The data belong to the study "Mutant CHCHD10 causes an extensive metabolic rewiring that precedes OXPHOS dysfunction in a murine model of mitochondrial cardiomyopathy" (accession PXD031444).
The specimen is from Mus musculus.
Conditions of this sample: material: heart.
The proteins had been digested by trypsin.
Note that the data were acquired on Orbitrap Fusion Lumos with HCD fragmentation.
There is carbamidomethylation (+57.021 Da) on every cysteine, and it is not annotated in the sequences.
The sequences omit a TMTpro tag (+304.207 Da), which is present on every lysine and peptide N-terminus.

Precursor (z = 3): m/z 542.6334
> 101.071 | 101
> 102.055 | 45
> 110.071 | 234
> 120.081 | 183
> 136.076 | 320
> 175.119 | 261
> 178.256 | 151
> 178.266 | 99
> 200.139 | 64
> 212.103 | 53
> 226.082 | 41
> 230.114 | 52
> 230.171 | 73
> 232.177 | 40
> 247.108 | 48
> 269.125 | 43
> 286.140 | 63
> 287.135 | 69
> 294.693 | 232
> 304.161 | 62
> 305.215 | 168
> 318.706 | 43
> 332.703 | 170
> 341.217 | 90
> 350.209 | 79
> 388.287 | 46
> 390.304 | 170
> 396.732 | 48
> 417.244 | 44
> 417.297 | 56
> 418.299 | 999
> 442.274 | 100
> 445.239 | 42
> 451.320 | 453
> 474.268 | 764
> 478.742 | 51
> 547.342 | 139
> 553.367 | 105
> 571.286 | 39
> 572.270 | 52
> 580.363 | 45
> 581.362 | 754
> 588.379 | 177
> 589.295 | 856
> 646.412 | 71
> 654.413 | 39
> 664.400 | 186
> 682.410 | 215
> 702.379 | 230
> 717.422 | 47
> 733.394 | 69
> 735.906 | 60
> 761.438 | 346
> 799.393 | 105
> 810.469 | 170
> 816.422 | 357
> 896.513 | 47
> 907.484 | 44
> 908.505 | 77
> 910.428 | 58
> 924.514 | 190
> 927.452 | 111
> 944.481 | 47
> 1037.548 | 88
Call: LYTQNIDGLER
Confidence: 99%
Modified residues: only the fixed ones
Chemical formula: C65[13C]7H117N17[15N]2O23
Monoisotopic mass: 1624.8745 Da
Explained intensity: 65%
Backbone bonds with an ion: 10 of 10
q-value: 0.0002
Organism: Mus musculus
Neutral mass: 1624.878 Da
Residues the ladder does not order: none
Ions assigned:
101.07 immonium Q
102.06 immonium E
136.08 immonium Y
175.12 y1
212.10 int(TQ-H2O)
230.11 int(TQ)
286.14 int(IDG)
287.14 y2-NH3
304.16 y2
305.22 tag ion
390.30 a1
417.24 y3
418.30 b1
474.27 y4
553.37 a2
571.29 y5-H2O
572.27 y5-NH3
581.36 b2
589.30 y5
654.41 a3
664.40 b3-H2O
682.41 b3
702.38 y6
799.39 y7-NH3
810.47 b4
816.42 y7
896.51 a5
907.48 b5-NH3
924.51 b5
927.45 y8-NH3
944.48 y8
Probably co-isolated: LEVDFEHK, charge 3, m/z 542.31; its peaks: y1 451.32, b2 547.34, y2 588.38, b3 646.41, y3 717.42, b4 761.44, b5 908.51, b6 1037.55